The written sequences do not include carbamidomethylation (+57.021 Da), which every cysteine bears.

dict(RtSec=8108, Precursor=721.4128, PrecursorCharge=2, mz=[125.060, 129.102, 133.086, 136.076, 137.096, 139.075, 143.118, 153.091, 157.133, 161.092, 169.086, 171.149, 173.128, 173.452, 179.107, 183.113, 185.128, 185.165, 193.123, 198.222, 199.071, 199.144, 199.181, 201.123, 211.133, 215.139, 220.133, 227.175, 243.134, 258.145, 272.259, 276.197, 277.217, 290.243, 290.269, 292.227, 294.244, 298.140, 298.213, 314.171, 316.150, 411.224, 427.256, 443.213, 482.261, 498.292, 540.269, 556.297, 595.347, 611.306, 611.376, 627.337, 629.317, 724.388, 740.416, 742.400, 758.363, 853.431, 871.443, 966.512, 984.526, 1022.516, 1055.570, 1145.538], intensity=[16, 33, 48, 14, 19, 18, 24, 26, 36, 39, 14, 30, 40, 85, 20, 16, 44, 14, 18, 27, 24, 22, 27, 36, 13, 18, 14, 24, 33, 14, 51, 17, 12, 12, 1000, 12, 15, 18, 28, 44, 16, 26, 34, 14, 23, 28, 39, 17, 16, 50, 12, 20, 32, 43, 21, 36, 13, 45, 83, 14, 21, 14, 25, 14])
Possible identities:
* ESVLEAIELALLAA (confidence 99%)
PTMs: none
Elemental formula: C65H112N14O22
Precursor mass error: +2.4 ppm
Matched intensity: 19%
Bonds covered: 7 of 13
Assigned peaks: {"y2+": 161.092, "b2-H2O+": 199.071, "b3-H2O+": 298.140, "b3+": 316.150, "b4-H2O+": 411.224, "b5-H2O+": 540.269, "b6-H2O+": 611.306, "b6+": 629.317, "b7-H2O+": 724.388, "b7+": 742.400, "b8-H2O+": 853.431, "b8+": 871.443, "b9-H2O+": 966.512, "b9+": 984.526, "b10+": 1055.570}

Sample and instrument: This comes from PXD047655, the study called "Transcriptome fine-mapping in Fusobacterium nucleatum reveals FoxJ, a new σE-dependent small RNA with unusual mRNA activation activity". Sample from Fusobacterium nucleatum subsp. nucleatum ATCC 23726. Experimental condition: strain: ATCC 23726; material: cells; genome: NZ_CP028109.1. Digestion protease: trypsin. The instrument in this experiment was Orbitrap Fusion; ions were fragmented by HCD.